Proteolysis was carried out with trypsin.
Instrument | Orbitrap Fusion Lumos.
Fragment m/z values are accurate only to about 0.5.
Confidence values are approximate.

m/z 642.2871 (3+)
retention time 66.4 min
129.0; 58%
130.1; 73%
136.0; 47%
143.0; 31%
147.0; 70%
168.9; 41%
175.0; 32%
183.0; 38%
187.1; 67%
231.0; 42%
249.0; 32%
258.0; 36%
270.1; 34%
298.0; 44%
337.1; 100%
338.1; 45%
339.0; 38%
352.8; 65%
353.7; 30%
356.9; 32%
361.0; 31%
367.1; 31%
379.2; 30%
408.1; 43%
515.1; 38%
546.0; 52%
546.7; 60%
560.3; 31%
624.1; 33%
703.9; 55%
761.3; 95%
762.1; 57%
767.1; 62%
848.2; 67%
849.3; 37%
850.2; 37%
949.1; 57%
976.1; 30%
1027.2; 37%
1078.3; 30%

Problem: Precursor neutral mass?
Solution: The m/z less the proton mass (1.00728), all multiplied by 3, is 1923.839 Da.

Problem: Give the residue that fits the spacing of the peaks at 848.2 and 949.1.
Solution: The distance between the peaks is 100.9, which fits the residue mass of threonine (T), 101.0.

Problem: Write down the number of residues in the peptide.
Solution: 19 residues long.

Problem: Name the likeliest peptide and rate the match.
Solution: EGESASNATETSGPDMTIK
Estimated probability: 0.99
Competing matches: none found

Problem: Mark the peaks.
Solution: 129.0 -> y1-18 | 147.0 -> y1 | 187.1 -> b2 | 361.0 -> y3 | 761.3 -> y7 | 762.1 -> y7 13C | 848.2 -> y8 | 849.3 -> y8 13C | 949.1 -> y9 | 976.1 -> b10 | 1078.3 -> y10